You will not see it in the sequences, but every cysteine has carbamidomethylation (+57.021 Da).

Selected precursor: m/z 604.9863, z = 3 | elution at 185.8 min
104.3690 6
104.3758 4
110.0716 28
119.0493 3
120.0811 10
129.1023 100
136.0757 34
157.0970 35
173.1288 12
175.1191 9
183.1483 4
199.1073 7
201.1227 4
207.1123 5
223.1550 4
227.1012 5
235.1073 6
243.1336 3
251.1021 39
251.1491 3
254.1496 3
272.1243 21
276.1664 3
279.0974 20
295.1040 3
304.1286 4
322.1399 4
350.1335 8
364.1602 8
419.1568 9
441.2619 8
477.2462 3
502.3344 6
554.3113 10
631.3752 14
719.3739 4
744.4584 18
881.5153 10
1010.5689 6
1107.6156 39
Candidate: GVDYASIPEHIELITR 0.99
Calculated monoisotopic mass: 1811.9418 Da | Source protein: Phenylalanine--tRNA ligase beta subunit (pheT, Q7WKR4) | Protein's organism: Bordetella bronchiseptica | Neutral mass: 1811.937 Da
Fragment matches:
104.3690 6 ?
104.3758 4 ?
110.0716 28 H immonium
119.0493 3 ?
120.0811 10 ?
129.1023 100 a2
136.0757 34 Y immonium
157.0970 35 b2
173.1288 12 int(SI-CO)
175.1191 9 y1
183.1483 4 ?
199.1073 7 int(PE-CO)
201.1227 4 int(SI)
207.1123 5 int(YA-CO)
223.1550 4 int(HI-CO)
227.1012 5 int(PE)
235.1073 6 int(YA)
243.1336 3 int(IE)
251.1021 39 int(DY-CO)
251.1491 3 int(HI)
254.1496 3 ?
272.1243 21 b3
276.1664 3 y2
279.0974 20 int(DY)
295.1040 3 ?
304.1286 4 int(YAS-H2O)
322.1399 4 int(YAS)
350.1335 8 int(DYA)
364.1602 8 int(PEH)
419.1568 9 ?
441.2619 8 y7++
477.2462 3 int(IPEH)
502.3344 6 y4
554.3113 10 y9++
631.3752 14 y5
719.3739 4 int(PEHIEL)
744.4584 18 y6
881.5153 10 y7
1010.5689 6 y8
1107.6156 39 y9

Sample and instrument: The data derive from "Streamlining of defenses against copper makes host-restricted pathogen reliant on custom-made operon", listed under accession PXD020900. The sample analysed here came from Bordetella bronchiseptica. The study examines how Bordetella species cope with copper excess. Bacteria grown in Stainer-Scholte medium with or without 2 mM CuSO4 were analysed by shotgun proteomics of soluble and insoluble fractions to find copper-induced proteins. Digestion protease: trypsin. Data acquired on Q Exactive.